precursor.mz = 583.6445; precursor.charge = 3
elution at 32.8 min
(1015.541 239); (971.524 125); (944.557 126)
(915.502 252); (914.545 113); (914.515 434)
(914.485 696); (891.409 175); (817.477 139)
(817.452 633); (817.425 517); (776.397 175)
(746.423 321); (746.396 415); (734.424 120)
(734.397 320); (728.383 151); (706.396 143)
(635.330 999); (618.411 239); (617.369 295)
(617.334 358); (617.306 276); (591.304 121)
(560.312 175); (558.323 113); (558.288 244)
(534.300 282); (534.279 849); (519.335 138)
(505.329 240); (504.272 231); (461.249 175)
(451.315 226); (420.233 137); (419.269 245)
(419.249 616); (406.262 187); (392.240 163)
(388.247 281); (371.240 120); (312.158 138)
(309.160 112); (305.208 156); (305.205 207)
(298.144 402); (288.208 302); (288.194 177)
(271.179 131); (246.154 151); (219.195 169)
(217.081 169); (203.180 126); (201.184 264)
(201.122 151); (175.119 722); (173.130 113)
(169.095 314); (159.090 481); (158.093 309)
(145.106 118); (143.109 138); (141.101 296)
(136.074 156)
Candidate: (itraq8)-NDTVTPAELSELR
Estimated confidence: 0.99
Monoisotopic mass: 1747.9259 Da
Precursor mass error: -8.1 ppm
Intensity explained: 49%
Protein's organism: Felis catus
Fragment ions: {"175.119": "y(1)", "288.208": "y(2)", "504.272": "y(4)", "617.369": "y(5)", "746.396": "y(6)", "817.452": "y(7)", "914.485": "y(8)", "1015.541": "y(9)", "419.249": "b(1)", "534.279": "b(2)", "635.330": "b(3)", "734.397": "b(4)", "158.093": "y(1)-NH3", "271.179": "y(2)-NH3", "728.383": "y(6)-H2O", "817.425": "b(5)-H2O", "141.101": "internal PA-CO", "169.095": "internal PA", "173.130": "internal TV-CO", "201.122": "internal TV", "217.081": "internal DT"}

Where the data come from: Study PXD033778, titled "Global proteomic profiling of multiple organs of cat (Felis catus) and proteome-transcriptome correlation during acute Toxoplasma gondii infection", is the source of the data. This one is from Felis catus. Sample conditions: time: 7 days post-infection. Enzymatic digestion was performed using trypsin. Which instrument? TripleTOF 5600.